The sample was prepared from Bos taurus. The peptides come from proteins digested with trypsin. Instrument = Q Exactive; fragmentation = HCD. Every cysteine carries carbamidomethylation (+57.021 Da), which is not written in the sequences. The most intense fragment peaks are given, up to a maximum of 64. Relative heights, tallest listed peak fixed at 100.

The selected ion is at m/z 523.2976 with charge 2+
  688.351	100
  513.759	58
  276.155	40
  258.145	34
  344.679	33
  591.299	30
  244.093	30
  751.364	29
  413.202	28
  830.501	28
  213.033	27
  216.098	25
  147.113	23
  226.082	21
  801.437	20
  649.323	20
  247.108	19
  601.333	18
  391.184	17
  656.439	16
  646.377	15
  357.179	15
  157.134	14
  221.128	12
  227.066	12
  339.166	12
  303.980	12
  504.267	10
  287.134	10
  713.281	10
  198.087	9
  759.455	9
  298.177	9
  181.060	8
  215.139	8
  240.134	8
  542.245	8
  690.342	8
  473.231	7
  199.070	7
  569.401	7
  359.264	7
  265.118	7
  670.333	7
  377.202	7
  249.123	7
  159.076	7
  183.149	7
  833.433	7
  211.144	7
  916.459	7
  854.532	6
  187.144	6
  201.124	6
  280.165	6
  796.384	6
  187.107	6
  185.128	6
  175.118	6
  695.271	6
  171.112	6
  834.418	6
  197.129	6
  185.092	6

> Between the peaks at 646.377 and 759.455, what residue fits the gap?
Difference 113.078, in line with leucine or isoleucine (L/I) (residue mass 113.084).

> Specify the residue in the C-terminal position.
K, lysine.

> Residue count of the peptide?
10 residues in total.

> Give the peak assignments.
147.11: y1, 276.16: y2, 377.20: y3, 646.38: y6, 759.46: y7, 830.50: y8, 216.10: b2, 287.13: b3, 258.15: y2-18, 198.09: b2-18, 199.07: b2-17

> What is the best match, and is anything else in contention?
SQALGVITEK
Confidence: almost certain